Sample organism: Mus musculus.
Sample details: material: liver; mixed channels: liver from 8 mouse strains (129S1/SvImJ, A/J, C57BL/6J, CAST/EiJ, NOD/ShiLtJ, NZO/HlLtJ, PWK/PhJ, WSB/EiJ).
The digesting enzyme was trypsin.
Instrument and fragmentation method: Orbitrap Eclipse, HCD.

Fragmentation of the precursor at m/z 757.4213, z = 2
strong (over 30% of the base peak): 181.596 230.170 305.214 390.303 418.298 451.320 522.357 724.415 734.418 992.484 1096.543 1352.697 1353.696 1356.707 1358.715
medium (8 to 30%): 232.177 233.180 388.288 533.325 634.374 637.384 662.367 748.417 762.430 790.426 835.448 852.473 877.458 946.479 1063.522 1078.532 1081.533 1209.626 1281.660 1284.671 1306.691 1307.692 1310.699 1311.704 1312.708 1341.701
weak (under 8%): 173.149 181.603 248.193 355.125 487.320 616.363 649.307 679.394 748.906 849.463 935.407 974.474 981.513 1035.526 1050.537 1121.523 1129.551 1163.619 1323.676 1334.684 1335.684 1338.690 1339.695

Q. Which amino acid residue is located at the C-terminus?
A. Residue: lysine (K).

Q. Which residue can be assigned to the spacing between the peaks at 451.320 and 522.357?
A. Between the peaks lies a gap of 71.037, matching alanine (A), for which the residue mass is 71.037.

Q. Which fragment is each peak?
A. {"522.357": "y2", "992.484": "b6", "418.298": "b1", "305.214": "cleaved tag", "451.320": "y1", "390.303": "a1", "724.415": "y4", "1096.543": "y7", "790.426": "b4", "1063.522": "b7", "662.367": "b3", "637.384": "y3", "852.473": "y5", "748.417": "p-H2O²⁺", "877.458": "b5", "533.325": "b2", "762.430": "a4", "634.374": "a3", "1078.532": "y7-H2O", "835.448": "y5-NH3", "748.906": "p-NH3²⁺", "849.463": "a5", "1035.526": "a7", "981.513": "y6", "974.474": "b6-H2O"}

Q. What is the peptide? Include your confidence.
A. [+304.2071]-IS[+27.9949]EQSDAK[+304.2071] (high)

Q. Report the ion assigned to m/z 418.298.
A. The ion b1 accounts for m/z 418.298: the first residue (I), charge 1+.

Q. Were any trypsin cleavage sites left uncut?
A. None.

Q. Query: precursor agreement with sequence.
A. The calculated m/z comes out at 757.4213, for an error of 0.0 ppm.

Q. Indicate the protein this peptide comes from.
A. ATP synthase F(1) complex subunit alpha, mitochondrial (Atp5f1a, Q03265), residues 532 to 539.